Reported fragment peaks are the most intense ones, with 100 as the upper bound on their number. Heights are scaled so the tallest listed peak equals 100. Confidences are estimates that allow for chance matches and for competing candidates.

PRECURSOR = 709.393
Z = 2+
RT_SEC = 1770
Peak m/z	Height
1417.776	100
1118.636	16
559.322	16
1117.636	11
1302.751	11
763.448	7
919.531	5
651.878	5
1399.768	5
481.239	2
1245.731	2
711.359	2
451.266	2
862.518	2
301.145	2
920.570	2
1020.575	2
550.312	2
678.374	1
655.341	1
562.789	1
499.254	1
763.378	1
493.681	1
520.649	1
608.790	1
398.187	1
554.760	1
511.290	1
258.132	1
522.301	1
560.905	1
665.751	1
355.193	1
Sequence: DGKPTGVQIAYLR - 99%
Formula: C63H104N18O19
Bond coverage: 9 of 12
Protein match: NAD(+) diphosphatase (CCNA_00267, A0A0H3C5J2)
Location: 56-68
Protein's organism: Caulobacter vibrioides
Neutral mass: 1416.771 Da
Peptide ends: one end was not made by the enzyme
Residues whose order the peaks leave open: Q8-I9, Y11-R13
Labelled peaks: y3 = 451.266 | y4 = 522.301 | y6 = 763.448 | y7 = 862.518 | y8 = 919.531 | y9 = 1020.575 | y10 = 1117.636 | y10²⁺ = 559.322 | y11 = 1245.731 | y12 = 1302.751 | y12²⁺ = 651.878 | b3 = 301.145 | b5 = 499.254 | b7 = 655.341 | y10-H2O²⁺ = 550.312 | b5-H2O = 481.239 | parent = 1417.776 | y10+i = 1118.636

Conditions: The sample material stems from Caulobacter vibrioides NA1000. Sample details: strain: NA1000; medium: PYE. Cleaved with trypsin. Data acquired on timsTOF Pro.